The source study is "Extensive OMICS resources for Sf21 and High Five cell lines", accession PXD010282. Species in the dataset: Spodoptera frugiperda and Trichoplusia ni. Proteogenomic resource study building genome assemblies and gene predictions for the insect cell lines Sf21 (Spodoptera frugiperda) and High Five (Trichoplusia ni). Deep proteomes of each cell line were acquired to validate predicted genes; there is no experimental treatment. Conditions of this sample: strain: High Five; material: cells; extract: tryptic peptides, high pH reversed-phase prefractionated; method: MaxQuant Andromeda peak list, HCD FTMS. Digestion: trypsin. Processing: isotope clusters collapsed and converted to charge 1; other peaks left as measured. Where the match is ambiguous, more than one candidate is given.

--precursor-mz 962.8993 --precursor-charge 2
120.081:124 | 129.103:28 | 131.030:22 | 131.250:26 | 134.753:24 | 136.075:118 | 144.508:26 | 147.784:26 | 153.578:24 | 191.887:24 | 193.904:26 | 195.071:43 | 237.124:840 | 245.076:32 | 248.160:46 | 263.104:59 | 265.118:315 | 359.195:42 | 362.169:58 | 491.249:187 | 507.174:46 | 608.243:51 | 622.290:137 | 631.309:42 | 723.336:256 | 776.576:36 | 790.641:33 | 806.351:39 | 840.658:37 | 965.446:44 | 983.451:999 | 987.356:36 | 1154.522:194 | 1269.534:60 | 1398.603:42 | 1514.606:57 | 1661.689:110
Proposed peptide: TYFDEDGNPYTMDQTK
Match probability: 0.99
Not ruled out: none close
Mods: none; Chemical formula: C83H117N19O32S; Precursor mass error: +0.4 ppm; From protein: Trimethylguanosine synthase (LOC113497567, A0A7E5VXW6); Protein's organism: Trichoplusia ni; Precursor neutral mass: 1923.784 Da
Peak annotations:
ion	m/z
y8	983.451
a2	237.124
b2	265.118
y6	723.336
y10	1154.522
y4	491.249
y5	622.290
immonium F	120.081
immonium Y	136.075
y11	1269.534
FD internal	263.104
PYT internal	362.169
PYTMD internal	608.243
y2	248.160
FDED internal	507.174
y8-H2O	965.446
y12	1398.603
y3-NH3	359.195
DE internal	245.076
y1-H2O	129.103